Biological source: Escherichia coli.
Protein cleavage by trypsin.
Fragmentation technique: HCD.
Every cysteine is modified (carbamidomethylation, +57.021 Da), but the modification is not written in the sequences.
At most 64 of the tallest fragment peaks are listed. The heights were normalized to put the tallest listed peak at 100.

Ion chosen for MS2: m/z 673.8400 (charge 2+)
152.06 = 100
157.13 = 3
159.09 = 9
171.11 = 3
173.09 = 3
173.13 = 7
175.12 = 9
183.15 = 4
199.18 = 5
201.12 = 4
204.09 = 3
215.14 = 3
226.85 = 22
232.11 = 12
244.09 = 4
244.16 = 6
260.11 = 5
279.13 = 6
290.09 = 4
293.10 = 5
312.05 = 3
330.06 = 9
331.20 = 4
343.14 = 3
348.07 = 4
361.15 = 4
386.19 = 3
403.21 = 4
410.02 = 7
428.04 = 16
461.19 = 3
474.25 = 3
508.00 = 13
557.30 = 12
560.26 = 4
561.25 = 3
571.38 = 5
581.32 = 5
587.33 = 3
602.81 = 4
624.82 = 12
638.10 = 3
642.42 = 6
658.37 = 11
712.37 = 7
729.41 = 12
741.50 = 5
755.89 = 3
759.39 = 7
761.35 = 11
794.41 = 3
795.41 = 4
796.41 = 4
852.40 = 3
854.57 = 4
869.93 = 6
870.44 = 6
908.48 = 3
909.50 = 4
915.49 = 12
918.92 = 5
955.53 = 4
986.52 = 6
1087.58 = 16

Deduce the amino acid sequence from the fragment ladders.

Precursor neutral mass is 1345.665 Da (m/z 673.8400, charge state 2+).

y series (read from the C-terminus; start 19.018, water plus a proton):
y1 175.12: +156.10 = R
y3 403.21: +228.09 = a gap that could be M + P, or N + N
y4 474.25: +71.04 = A
y5 587.33: +113.08 = L/I
y6 658.37: +71.04 = A
y7 729.41: +71.04 = A
y8 915.49: +186.08 = W
y9 986.52: +71.03 = A
y10 1087.58: +101.06 = T
From the final y ion to the whole peptide (MH+): 259.09 = a gap that could be C(+57.02) + V, or M + Q

b ladder, starting at 1.007 for a proton, read from the N-terminus:
b2 260.11: +259.10 = a gap that could be C(+57.02) + V, or M + Q
b3 361.15: +101.04 = T

The steps fix <gap 259.10>TAWAALA<gap 228.09>R, where a mass stands for residues that they leave open. Read L as L or I.

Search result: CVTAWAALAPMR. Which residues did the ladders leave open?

259.10: C(+57.02)V, 259.099 by calculation
228.09: PM, 228.093 by calculation
Peptide mass: 1345.663 Da (calculated).

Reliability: 99%
Fragment matches:
- 1087.58: y10
- 232.11: a2
- 729.41: y7
- 915.49: y8
- 658.37: y6
- 175.12: y1
- 159.09: Imm-W
- 712.37: y7-NH3
- 986.52: y9
- 260.11: b2
- 403.21: y3
- 361.15: b3
- 474.25: y4
- 343.14: b3-H2O
- 587.33: y5
- 386.19: y3-NH3